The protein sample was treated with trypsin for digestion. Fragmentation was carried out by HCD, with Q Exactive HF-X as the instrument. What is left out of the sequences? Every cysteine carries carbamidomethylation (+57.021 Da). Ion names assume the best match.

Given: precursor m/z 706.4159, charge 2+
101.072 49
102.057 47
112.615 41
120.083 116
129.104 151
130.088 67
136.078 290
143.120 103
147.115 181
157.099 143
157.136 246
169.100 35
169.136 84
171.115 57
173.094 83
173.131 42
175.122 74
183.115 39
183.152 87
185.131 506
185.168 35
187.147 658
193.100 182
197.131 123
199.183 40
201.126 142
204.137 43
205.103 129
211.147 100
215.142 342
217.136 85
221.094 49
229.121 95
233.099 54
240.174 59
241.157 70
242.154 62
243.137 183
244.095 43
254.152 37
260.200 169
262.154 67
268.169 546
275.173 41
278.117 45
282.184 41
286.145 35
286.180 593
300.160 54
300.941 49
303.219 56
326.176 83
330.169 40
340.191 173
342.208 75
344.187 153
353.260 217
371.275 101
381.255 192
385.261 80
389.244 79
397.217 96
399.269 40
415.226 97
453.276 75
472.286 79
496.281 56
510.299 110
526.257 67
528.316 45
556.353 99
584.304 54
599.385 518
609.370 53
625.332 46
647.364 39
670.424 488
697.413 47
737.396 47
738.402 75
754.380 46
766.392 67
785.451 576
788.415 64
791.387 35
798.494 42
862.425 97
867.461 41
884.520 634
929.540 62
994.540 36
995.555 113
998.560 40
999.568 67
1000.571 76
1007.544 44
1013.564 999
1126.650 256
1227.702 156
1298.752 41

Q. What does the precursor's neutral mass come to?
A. 1410.817 Da [(m/z − 1.00728) × 2].

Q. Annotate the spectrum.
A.
- y9, 1013.564
- int TI-CO, 187.147
- y8, 884.520
- b3, 286.180
- y7, 785.451
- b3-H2O, 268.169
- y5, 599.385
- b2, 185.131
- y6, 670.424
- int TI, 215.142
- y10, 1126.650
- a2, 157.136
- b4-H2O, 381.255
- int IE, 243.137
- y1, 147.115
- int PLE, 340.191
- y2, 260.200
- y11, 1227.702
- int TIE, 344.187
- y1-H2O, 129.104
- int EV-CO, 201.126
- int TI-H2O, 197.131
- y9-H2O, 995.555
- b5-H2O, 510.299
- int PL, 211.147
- int ATIE, 415.226
- int EV, 229.121
- int PL-CO, 183.152
- int TIE-H2O, 326.176
- int AT, 173.094
- y3, 389.244
- int PLEI, 453.276
- int IEV, 342.208
- y1-NH3, 130.088
- b6-H2O, 609.370
- imm(E), 102.057
- parent-H2O 2+, 697.413
- int APL, 282.184
- b4, 399.269
- int VDA, 286.145
- int AP, 169.100

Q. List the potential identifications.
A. LATIEVDAPLEIK
Chance of being right: 0.99